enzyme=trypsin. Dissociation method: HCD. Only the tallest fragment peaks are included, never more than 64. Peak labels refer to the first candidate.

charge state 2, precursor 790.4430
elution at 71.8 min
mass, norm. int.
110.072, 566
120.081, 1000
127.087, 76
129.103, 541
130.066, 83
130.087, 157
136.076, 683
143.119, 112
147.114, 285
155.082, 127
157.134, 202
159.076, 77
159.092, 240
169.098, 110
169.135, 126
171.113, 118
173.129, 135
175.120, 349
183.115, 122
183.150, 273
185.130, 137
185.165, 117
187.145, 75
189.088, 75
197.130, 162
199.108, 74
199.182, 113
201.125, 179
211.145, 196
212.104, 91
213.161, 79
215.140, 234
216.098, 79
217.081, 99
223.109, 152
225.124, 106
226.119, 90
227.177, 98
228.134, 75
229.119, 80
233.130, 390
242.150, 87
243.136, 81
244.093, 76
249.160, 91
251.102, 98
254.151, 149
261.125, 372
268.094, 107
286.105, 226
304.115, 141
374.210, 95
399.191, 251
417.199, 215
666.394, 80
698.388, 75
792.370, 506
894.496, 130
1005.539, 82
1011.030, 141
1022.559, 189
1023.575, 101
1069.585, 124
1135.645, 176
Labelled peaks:
y1: 147.114
y6: 666.394
y8: 894.496
y9: 1022.559
y10: 1135.645
y12++: 698.388
b2: 185.130
y1-H2O: 129.103
y1-NH3: 130.087
y2-NH3: 201.125
y9-NH3: 1005.539
a2: 157.134
int PYI: 374.210
immonium F: 120.081
immonium Y: 136.076
Putative IDs:
- LAPYIQDIFSITAK | 90%
Mods: none
Molecular formula: C75H118N16O21
Calculated monoisotopic mass: 1578.8657 Da
Error: +3.6 ppm
Explained intensity: 34%
Cleavages seen: 6 of 13
Measured neutral mass: 1578.871 Da